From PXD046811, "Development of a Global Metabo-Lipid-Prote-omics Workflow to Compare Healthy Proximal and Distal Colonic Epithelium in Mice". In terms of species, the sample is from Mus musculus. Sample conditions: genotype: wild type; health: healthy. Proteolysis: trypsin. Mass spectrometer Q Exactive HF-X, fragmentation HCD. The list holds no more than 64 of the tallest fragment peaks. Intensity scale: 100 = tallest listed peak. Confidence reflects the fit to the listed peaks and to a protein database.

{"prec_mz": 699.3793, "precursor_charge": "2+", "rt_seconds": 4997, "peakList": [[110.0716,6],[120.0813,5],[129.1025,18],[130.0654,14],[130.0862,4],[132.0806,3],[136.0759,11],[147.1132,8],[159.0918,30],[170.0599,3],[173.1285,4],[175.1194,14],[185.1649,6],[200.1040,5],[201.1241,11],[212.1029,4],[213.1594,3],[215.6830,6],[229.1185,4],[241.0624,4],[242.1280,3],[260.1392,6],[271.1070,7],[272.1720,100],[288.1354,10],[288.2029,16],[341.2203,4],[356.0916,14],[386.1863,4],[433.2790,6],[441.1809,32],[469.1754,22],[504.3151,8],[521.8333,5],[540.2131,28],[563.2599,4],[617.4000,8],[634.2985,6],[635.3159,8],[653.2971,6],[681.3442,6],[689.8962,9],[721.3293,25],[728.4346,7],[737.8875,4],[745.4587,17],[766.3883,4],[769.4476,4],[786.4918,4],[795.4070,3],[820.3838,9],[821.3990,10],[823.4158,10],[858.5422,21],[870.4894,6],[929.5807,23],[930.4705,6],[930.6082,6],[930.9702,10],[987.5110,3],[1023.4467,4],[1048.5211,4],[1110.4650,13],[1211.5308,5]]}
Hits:
  C[+39.9949]PDIAIQLAGTKK [medium, 75%]
Matched peaks: 129.1025 [y1-H2O] | 130.0862 [y1-NH3] | 147.1132 [y1] | 241.0624 [b2] | 356.0916 [b3] | 433.2790 [y4] | 441.1809 [a4] | 469.1754 [b4] | 504.3151 [y5] | 521.8333 [y10(2+)] | 540.2131 [b5] | 617.4000 [y6] | 653.2971 [b6] | 728.4346 [y7-NH3] | 745.4587 [y7] | 858.5422 [y8] | 929.5807 [y9]